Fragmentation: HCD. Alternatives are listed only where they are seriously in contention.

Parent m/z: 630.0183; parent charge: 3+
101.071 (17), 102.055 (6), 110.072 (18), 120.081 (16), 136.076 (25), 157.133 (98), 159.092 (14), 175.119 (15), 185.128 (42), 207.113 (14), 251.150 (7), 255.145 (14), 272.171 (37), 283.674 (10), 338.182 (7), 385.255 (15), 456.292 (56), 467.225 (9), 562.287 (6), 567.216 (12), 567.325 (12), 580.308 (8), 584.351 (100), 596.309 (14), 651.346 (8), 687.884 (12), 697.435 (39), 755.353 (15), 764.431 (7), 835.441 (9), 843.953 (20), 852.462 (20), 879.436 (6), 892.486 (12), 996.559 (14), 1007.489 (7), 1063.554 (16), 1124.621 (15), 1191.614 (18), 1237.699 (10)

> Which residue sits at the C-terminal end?
Arginine, R.

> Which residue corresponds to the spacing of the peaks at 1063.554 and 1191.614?
The observed gap, 128.060, agrees with the residue mass of glutamine (Q), 128.059.

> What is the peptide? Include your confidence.
  ALESLHLQGNQLQALPR [99%]

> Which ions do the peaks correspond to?
101.071 [imm. Q] | 102.055 [imm. E] | 110.072 [imm. H] | 157.133 [a2] | 175.119 [y1] | 185.128 [b2] | 251.150 [int LH] | 255.145 [y2-NH3] | 272.171 [y2] | 338.182 [int SLH] | 385.255 [y3] | 456.292 [y4] | 467.225 [int ESLH] | 567.325 [y5-NH3] | 584.351 [y5] | 596.309 [b11++] | 651.346 [b6] | 687.884 [y12++] | 697.435 [y6] | 764.431 [b7] | 843.953 [y15-NH3++] | 852.462 [y15++] | 892.486 [b8] | 996.559 [y9] | 1063.554 [b10] | 1124.621 [y10] | 1191.614 [b11] | 1237.699 [y11]